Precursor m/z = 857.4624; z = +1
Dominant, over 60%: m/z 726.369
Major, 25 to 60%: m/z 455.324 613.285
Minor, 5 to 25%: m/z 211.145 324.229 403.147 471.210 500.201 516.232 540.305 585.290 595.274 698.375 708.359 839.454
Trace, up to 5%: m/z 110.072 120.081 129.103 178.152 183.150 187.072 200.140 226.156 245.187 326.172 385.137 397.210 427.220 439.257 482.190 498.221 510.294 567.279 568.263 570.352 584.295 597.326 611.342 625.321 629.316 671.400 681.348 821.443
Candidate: GETDPLLI
How sure: 0.99
Explained intensity: 85%
Bond coverage: 6 of 7
Precursor neutral mass: 856.455 Da
Residues whose order the peaks leave open: G1-E2
Peak identities: 183.150 int(PL-CO), 187.072 b2, 211.145 int(PL), 245.187 y2, 324.229 int(PLL), 326.172 int(DPL), 385.137 b4-H2O, 403.147 b4, 427.220 int(TDPL), 439.257 int(DPLL), 455.324 y4, 482.190 b5-H2O, 500.201 b5, 570.352 y5, 585.290 a6, 595.274 b6-H2O, 613.285 b6, 671.400 y6, 698.375 a7, 708.359 b7-H2O, 726.369 b7, 839.454 prec-H2O

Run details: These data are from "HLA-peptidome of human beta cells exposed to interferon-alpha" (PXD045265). The sample comes from Homo sapiens. Sample conditions: strain: ECN90 beta-cell line; material: pancreatic beta cells; treatment: interferon-alpha; fraction: even HPLC fractions pool. There was no protease digestion in this experiment. The instrument was Q Exactive HF.